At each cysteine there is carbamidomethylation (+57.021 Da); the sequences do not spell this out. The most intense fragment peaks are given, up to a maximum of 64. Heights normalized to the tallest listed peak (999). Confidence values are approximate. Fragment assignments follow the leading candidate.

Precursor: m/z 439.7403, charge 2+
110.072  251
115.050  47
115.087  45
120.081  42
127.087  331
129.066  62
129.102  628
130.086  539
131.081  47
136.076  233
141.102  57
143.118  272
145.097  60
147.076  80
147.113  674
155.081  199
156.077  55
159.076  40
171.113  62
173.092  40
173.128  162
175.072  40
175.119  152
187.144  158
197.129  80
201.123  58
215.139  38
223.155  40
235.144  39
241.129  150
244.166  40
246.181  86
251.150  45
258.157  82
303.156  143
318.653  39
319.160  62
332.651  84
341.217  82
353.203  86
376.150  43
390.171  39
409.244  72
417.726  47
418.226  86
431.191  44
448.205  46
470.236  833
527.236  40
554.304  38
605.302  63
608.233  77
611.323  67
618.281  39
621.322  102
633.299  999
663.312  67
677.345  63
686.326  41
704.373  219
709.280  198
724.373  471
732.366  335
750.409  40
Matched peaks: 147.113 y1 | 246.181 y2 | 409.244 y3 | 621.322 y5 | 258.157 b2 | 470.236 b4 | 633.299 b5 | 732.366 b6 | 129.102 y1-18 | 130.086 y1-17 | 241.129 b2-17 | 605.302 a5 | 704.373 a6 | 376.150 internal-PDY | 136.076 imm. Y
What it could be: {"TRPDYVK": 0.90}
Molecular formula: C39H63N11O12; Precursor error: +0.3 ppm; Share of listed intensity explained: 53%; Species: Phaffia rhodozyma; Stretches of unproven order: T1-R2, P3-D4

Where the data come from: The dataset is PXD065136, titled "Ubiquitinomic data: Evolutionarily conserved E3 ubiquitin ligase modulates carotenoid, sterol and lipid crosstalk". organism=Phaffia rhodozyma. Sample details: strain: CBS 6938; material: cells; time: 12 h culture; extract: K-ε-GG ubiquitin remnant peptide enrichment. Protease: trypsin. Instrument and fragmentation method: Q Exactive HF-X, HCD.